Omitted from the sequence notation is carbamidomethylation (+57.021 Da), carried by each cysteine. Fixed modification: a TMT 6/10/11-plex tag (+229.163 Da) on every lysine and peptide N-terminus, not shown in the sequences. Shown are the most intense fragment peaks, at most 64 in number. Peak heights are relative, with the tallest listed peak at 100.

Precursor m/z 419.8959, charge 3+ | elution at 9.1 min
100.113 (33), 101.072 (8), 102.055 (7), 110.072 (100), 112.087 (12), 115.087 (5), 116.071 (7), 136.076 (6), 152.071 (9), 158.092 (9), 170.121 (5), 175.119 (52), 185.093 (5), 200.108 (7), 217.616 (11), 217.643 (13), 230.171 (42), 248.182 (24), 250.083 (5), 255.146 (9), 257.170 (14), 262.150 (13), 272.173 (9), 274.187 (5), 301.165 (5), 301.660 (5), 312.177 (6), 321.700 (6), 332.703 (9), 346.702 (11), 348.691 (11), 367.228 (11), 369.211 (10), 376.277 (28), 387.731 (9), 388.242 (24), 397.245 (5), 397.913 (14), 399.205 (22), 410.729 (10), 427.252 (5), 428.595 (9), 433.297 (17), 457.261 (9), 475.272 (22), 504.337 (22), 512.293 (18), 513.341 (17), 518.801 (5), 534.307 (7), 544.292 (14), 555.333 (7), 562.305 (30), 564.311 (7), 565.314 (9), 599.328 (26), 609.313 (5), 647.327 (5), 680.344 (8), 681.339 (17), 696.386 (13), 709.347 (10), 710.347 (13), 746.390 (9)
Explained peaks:
- 175.119: y1+ +R
- 262.150: y2+ +S
- 399.205: y3+ +H
- 200.108: y3++
- 512.293: y4+ +L
- 599.328: y5+ +S
- 696.386: y6+ +P
- 348.691: y6++
- 388.242: b2+ +SA
- 475.272: b3+ +S
- 562.305: b4+ +S
- 746.390: b6+ +PS
- 158.092: y1-NH3+
- 457.261: b3-H2O+
- 544.292: b4-H2O+
- 534.307: a4+
- 185.093: SP internal
- 110.072: imm(H)
- 112.087: imm(R-NH3)
- 230.171: whole tag
Top hit: SASSPSLHSR
Estimated confidence: almost certain, 99%
Molecular formula: C49[13C]4H89N16[15N]O18 | Calculated mass: 1256.6676 Da | Mass error: -1.4 ppm | Matched intensity: 49% | Taxon: Rattus norvegicus | Neutral mass: 1256.666 Da

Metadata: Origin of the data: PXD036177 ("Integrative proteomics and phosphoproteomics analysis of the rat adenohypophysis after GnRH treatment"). This one is from Rattus norvegicus. Conditions of this sample: material: adenohypophysis; multiplexed conditions: negative control and GnRH (gonadorelin) treated. Enzyme: trypsin. Instrument: Q Exactive HF (fragmentation by HCD).